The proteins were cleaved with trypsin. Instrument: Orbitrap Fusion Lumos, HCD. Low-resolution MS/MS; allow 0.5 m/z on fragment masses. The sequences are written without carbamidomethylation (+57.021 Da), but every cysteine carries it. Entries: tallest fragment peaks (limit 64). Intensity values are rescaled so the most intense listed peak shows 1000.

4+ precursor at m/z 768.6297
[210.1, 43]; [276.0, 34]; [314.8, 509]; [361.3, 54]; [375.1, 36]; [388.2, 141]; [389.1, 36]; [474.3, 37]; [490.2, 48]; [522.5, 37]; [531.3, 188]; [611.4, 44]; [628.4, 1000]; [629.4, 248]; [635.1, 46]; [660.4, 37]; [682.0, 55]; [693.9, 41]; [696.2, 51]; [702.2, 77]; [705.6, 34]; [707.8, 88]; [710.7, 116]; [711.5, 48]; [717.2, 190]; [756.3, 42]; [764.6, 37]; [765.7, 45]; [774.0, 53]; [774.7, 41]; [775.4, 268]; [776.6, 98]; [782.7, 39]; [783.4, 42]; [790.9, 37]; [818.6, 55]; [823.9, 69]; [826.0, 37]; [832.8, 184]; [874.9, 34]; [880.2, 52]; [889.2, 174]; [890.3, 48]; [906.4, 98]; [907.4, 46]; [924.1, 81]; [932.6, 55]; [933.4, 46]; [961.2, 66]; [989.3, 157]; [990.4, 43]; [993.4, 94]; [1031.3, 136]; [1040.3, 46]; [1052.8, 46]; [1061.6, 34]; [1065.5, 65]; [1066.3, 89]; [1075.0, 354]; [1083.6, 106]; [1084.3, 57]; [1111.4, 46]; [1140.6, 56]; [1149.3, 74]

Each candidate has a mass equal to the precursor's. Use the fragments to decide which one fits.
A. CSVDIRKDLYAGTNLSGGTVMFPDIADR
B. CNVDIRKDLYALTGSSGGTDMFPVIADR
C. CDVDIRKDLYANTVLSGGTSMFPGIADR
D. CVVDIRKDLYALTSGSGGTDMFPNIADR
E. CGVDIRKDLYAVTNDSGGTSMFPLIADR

C, sequence CDVDIRKDLYANTVLSGGTSMFPGIADR. Matching the b and y ions to the spectrum gives 5 for A, 5 for B, 25 for C, 6 for D and 6 for E.

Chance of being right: 99%
Peaks accounted for: 276.0 is b2 | 314.8 is y6^2 | 361.3 is y3 | 375.1 is b3 | 388.2 is y7^2 | 474.3 is y4 | 490.2 is b4 | 531.3 is y5 | 628.4 is y6 | 629.4 is y6+i | 775.4 is y7 | 776.6 is y7+i | 832.8 is b14^2 | 889.2 is b15^2 | 906.4 is y8 | 907.4 is y8+i | 932.6 is b16^2 | 961.2 is b17^2 | 989.3 is b18^2 | 993.4 is y9 | 1031.3 is b19-18^2 | 1075.0 is b20-18^2 or b20-17^2 | 1083.6 is b20^2